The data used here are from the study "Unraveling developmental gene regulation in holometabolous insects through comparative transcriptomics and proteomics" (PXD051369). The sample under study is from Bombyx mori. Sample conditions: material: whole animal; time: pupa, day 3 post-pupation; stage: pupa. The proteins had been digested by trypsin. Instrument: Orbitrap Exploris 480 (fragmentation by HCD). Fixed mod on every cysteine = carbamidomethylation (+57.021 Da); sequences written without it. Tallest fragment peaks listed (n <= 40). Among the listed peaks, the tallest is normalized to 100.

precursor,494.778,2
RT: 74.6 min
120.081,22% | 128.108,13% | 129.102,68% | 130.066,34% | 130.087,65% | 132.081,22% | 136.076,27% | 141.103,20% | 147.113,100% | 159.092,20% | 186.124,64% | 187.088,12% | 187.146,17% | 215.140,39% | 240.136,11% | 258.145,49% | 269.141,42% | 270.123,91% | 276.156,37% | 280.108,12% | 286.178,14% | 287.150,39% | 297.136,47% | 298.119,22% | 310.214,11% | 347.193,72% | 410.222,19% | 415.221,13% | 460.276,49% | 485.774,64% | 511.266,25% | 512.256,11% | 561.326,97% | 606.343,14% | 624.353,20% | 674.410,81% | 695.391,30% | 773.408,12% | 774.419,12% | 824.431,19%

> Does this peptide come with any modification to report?
No, none to report.

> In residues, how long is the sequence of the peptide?
It has 8 residues.

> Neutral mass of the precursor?
By the relation M = (m/z − 1.00728) × 2, M is 987.541 Da.

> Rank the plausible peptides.
1) QWLTLAEK | 99%

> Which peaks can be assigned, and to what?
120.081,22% ? | 128.108,13% ? | 129.102,68% y1-H2O | 130.066,34% ? | 130.087,65% y1-NH3 | 132.081,22% ? | 136.076,27% ? | 141.103,20% ? | 147.113,100% y1 | 159.092,20% imm W | 186.124,64% ? | 187.088,12% ? | 187.146,17% int(LT-CO) | 215.140,39% int(LT) | 240.136,11% ? | 258.145,49% y2-H2O | 269.141,42% ? | 270.123,91% ? | 276.156,37% y2 | 280.108,12% ? | 286.178,14% int(TLA) | 287.150,39% a2 | 297.136,47% b2-H2O | 298.119,22% b2-NH3 | 310.214,11% ? | 347.193,72% y3 | 410.222,19% b3-H2O | 415.221,13% int(TLAE) | 460.276,49% y4 | 485.774,64% precursor-H2O^2 | 511.266,25% b4-H2O | 512.256,11% b4-NH3 | 561.326,97% y5 | 606.343,14% ? | 624.353,20% b5-H2O | 674.410,81% y6 | 695.391,30% b6-H2O | 773.408,12% ? | 774.419,12% ? | 824.431,19% b7-H2O

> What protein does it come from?
Nesprin-1 (A0A8R2LZE5), residues 4193 to 4200; it is shared, with other genes numbering 8.